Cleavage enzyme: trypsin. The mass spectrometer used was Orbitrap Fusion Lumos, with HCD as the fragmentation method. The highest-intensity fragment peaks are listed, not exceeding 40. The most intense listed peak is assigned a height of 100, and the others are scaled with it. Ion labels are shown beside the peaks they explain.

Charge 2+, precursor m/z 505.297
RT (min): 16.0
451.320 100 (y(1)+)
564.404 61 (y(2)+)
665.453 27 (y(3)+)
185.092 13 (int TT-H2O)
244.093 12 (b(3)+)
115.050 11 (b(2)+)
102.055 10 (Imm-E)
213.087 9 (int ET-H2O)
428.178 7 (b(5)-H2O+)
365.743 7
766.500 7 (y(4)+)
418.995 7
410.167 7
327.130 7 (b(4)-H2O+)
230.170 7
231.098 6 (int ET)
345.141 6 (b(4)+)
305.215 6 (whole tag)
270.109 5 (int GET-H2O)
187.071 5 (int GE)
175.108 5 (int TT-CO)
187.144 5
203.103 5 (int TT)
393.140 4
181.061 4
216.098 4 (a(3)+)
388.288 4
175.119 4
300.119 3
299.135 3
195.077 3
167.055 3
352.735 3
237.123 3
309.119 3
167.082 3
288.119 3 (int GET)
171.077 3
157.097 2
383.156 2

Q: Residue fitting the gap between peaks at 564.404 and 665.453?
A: The observed gap, 101.049, agrees with the residue mass of threonine (T), 101.048.

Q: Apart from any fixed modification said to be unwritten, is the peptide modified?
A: Yes; a TMTpro tag on K7.

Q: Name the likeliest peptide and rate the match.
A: GGETTLK[TMTpro] 98%